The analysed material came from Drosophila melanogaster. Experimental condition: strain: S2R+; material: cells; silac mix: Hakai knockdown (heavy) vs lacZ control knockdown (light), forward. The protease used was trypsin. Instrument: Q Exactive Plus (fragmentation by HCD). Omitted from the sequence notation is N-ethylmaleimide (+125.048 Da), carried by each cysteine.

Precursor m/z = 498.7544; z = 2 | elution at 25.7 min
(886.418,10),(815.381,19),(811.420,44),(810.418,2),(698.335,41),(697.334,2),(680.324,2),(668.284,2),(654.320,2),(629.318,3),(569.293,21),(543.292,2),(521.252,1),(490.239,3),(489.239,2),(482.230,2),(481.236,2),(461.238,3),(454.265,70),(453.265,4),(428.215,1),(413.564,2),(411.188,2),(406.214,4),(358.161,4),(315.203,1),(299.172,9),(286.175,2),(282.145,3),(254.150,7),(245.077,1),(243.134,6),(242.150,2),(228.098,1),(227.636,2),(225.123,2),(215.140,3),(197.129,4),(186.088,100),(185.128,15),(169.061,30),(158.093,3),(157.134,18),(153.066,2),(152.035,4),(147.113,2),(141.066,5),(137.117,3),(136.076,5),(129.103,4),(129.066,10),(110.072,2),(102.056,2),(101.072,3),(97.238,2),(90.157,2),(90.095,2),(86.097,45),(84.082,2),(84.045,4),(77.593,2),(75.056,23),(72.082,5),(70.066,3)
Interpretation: GQIEDPATR[Label:13C(6)15N(4)]
Chance of being right: 99%
Lower-ranked matches: nothing close
Formula: C34[13C]6H67N9[15N]4O16; Theoretical neutral mass: 995.4911 Da; Mass error: +3.1 ppm; Explained intensity: 73%; Measured neutral mass: 995.494 Da
Peaks accounted for:
* 70.066 = immonium P
* 84.045 = immonium E-H2O
* 86.097 = immonium L/I
* 101.072 = immonium Q
* 102.056 = immonium E
* 158.093 = a2
* 169.061 = b2-NH3
* 185.128 = y1
* 186.088 = b2
* 215.140 = internal IE-CO
* 225.123 = internal IE-H2O
* 227.636 = y4^2
* 242.150 = internal QI
* 243.134 = internal IE
* 245.077 = internal ED
* 282.145 = b3-NH3
* 286.175 = y2
* 299.172 = b3
* 358.161 = internal IED
* 406.214 = y7^2
* 411.188 = b4-NH3
* 428.215 = b4
* 454.265 = y4
* 461.238 = y8-H2O^2
* 490.239 = parent-NH3^2
* 569.293 = y5
* 680.324 = y6-H2O
* 698.335 = y6
* 811.420 = y7